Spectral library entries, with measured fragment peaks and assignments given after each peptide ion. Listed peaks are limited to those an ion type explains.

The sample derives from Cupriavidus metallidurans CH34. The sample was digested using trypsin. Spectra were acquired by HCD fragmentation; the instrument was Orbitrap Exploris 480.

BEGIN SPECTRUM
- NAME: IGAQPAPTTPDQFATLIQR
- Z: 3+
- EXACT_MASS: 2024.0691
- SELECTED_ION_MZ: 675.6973
# m/z, intensité, attribution
158.093, 3, y1-NH3
169.097, 14, int PA
171.113, 27, b2
175.119, 29, y1
181.097, 16, int PT-H2O
185.091, 11, int PD-CO
187.144, 5, int TL-CO
191.118, 5, int FA-CO
197.128, 4, int TL-H2O
199.107, 7, int PT
200.103, 14, int AQ
213.087, 31, int PD
215.139, 5, int TL
219.113, 3, int FA
226.118, 3, int QP
242.150, 19, b3
244.093, 5, int DQ
257.124, 15, int GAQ
282.145, 24, int PTT-H2O
286.149, 12, y2-NH3
297.157, 6, int AQP
300.155, 8, int PTT
303.178, 20, y2
341.145, 43, int PDQ
342.211, 10, y6-H2O 2+
353.183, 4, b4-NH3
367.197, 6, int PAPT
370.208, 33, b4
399.233, 6, y3-NH3
416.261, 37, y3
450.235, 15, b5-NH3
467.262, 4, b5
479.777, 8, y8-H2O 2+
488.214, 5, int PDQF
512.235, 6, int PTTPD
521.272, 4, b6-NH3
529.346, 31, y4
538.298, 29, b6
594.823, 9, y10 2+
630.393, 74, y5
636.337, 5, y11-H2O 2+
640.290, 8, int PTTPDQ
645.345, 3, y11 2+
683.419, 7, y6-H2O
701.430, 100, y6
718.386, 9, b8-H2O
736.396, 5, b8
744.394, 4, y13 2+
819.437, 11, b9-H2O
830.492, 5, y7-H2O
831.475, 3, y7-NH3
837.445, 17, b9
848.498, 59, y7
958.546, 3, y8-H2O
959.533, 18, y8-NH3
976.557, 24, y8
1049.535, 4, b11
1073.566, 4, y9-H2O
1074.565, 7, y9-NH3
1091.584, 18, y9
1170.625, 7, y10-H2O
1171.624, 7, y10-H2O iso1
1177.580, 10, b12
1188.635, 39, y10
1487.776, 3, y13
END SPECTRUM
Certainty: secure

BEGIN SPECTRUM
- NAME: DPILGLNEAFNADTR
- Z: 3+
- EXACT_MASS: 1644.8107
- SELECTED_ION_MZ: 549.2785
# m/z, intensité, attribution
175.119, 80, y1
213.087, 17, b2
276.167, 100, y2
326.170, 30, b3
496.279, 24, b5
576.271, 50, y5
852.447, 15, b8
END SPECTRUM
Certainty: secure

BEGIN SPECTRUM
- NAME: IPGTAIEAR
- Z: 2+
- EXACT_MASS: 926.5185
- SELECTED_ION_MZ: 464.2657
# m/z, intensité, attribution
102.055, 4, E immonium
112.087, 2, R-NH3 immonium
127.086, 11, int PG-CO
141.065, 2, int GT-H2O
155.081, 33, int PG
157.134, 5, int AI-CO
158.093, 5, y1-NH3
159.077, 4, int GT
173.093, 4, int TA
175.119, 20, y1
183.149, 9, a2
185.129, 3, int AI
211.144, 5, b2
238.117, 2, int PGT-H2O
246.156, 31, y2
256.128, 13, int PGT
268.163, 3, b3
321.683, 5, y6-H2O 2+
327.168, 8, int PGTA
350.191, 7, y7-H2O 2+
375.196, 13, y3
398.719, 38, y8-H2O 2+
407.724, 48, y8 2+
440.251, 3, b5
488.283, 18, y4
559.319, 25, y5
660.367, 32, y6
699.377, 12, y7-H2O
717.389, 100, y7
796.433, 3, y8-H2O
797.422, 3, y8-NH3
814.441, 45, y8
END SPECTRUM
Certainty: secure

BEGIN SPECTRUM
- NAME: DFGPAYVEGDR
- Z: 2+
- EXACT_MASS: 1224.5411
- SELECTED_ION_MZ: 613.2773
# m/z, intensité, attribution
136.076, 15, Y immonium
141.102, 18, int PA-CO
155.081, 29, int GP
158.092, 7, y1-NH3
169.097, 26, int PA
175.119, 44, y1
201.123, 5, int VE-CO
226.118, 25, int GPA
229.117, 7, int VE
235.107, 100, a2
235.142, 4, int YV-CO
263.102, 20, b2
263.137, 3, int YV
320.124, 5, b3
330.144, 9, y3-NH3
332.160, 10, int PAY
347.168, 30, y3
389.183, 5, a4
417.178, 2, b4
453.719, 13, y8 2+
458.199, 4, y4-H2O
459.185, 4, y4-NH3
473.224, 2, y9-H2O 2+
476.209, 32, y4
558.254, 3, y5-NH3
575.278, 65, y5
738.341, 83, y6
809.378, 57, y7
906.431, 39, y8
945.442, 2, y9-H2O
946.427, 3, y9-NH3
963.452, 60, y9
END SPECTRUM
Certainty: secure